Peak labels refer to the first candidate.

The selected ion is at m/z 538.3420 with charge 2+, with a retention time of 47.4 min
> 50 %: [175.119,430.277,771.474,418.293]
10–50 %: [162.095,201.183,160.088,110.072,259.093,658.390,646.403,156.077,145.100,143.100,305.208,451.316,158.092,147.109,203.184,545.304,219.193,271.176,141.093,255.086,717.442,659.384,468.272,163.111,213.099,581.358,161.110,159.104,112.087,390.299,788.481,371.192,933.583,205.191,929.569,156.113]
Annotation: 175.119 [y1]; 430.277 [y4]; 545.304 [y5]; 658.390 [y6]; 418.293 [b1]; 646.403 [b3]; 717.442 [b4]; 788.481 [b5]; 158.092 [y1-NH3]; 271.176 [y2-NH3]; 390.299 [a1]; 371.192 [internal-IDAA]; 112.087 [immonium R-NH3]
Peptide: [iTRAQ8plex]-IIDAALR (confidence 99%)
Modifications: an iTRAQ 8-plex tag on the N-terminus
Elemental formula: C41[13C]7H86N13[15N]O13
Precursor error: -0.9 ppm
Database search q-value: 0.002
Source protein: Cytochrome c oxidase subunit 5A, mitochondrial (COX5A, P20674)
Protein's organism: Homo sapiens
Stretches of unproven order: none

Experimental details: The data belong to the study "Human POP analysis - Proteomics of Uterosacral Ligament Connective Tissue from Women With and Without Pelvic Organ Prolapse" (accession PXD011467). Organism of origin: Homo sapiens. Conditions of this sample: material: uterosacral ligament connective tissue. Protein cleavage by trypsin. MS/MS acquired on Q Exactive.